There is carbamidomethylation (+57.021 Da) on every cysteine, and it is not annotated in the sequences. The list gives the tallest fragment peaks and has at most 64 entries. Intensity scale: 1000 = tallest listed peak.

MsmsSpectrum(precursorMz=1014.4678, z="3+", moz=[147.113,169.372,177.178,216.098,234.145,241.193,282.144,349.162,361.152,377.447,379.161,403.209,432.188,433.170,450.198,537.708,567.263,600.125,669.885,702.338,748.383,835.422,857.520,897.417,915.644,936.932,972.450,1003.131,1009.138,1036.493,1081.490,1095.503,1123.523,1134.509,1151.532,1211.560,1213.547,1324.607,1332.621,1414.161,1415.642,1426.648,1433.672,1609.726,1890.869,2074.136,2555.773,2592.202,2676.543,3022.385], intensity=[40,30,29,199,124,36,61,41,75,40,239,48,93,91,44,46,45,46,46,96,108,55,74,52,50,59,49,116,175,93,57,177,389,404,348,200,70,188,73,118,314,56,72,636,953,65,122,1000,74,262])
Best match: QSYAPAPHPMAPPSPSTNSSSNSSGEQLSK
How sure: 90%
Chemical formula: C127H197N37O48S
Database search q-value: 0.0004
Source protein: RNA-binding motif, single-stranded-interacting protein 3 (Rbms3, Q8BWL5)
Species: Mus musculus
Measured neutral mass: 3040.382 Da
Explained peaks: 147.113 [y1]; 216.098 [b2]; 234.145 [y2]; 282.144 [internal-PPS]; 361.152 [b3-H2O]; 379.161 [b3]; 403.209 [internal-PAPH]; 432.188 [b4-H2O]; 433.170 [b4-NH3]; 450.198 [b4]; 567.263 [b11-H2O^2]; 748.383 [y7]; 835.422 [y8]; 897.417 [y18^2]; 936.932 [y19-H2O^2]; 972.450 [y20-H2O^2]; 1036.493 [y10]; 1095.503 [y22^2]; 1123.523 [y11]; 1134.509 [b11-NH3]; 1151.532 [b11]; 1324.607 [y13]; 1415.642 [b14-NH3]; 1609.726 [y16]; 1890.869 [y19]; 2592.202 [y26]

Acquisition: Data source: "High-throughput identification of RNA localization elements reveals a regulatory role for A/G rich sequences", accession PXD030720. Taxon: Mus musculus. The study identifies RNA sequence elements in mouse 3′ UTRs that direct transcripts to neurites, using a massively parallel reporter assay in neuronal cell lines. Proteins binding the identified localization elements were found by pull-down with desthiobiotinylated RNA probes from lysates of differentiated CAD or N2a cells, followed by LC-MS/MS. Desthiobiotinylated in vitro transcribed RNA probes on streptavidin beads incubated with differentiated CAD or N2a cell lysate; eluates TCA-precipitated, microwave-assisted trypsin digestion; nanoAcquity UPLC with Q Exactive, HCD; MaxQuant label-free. Sample details: material: RNA pull-down eluate from differentiated neuronal cell lysate; extract: desthiobiotinylated RNA affinity purification. Enzyme: trypsin. What were the spectra measured on? Q Exactive HF. Multiply charged fragments may be listed at their singly charged m/z, since the data were charge-deconvoluted.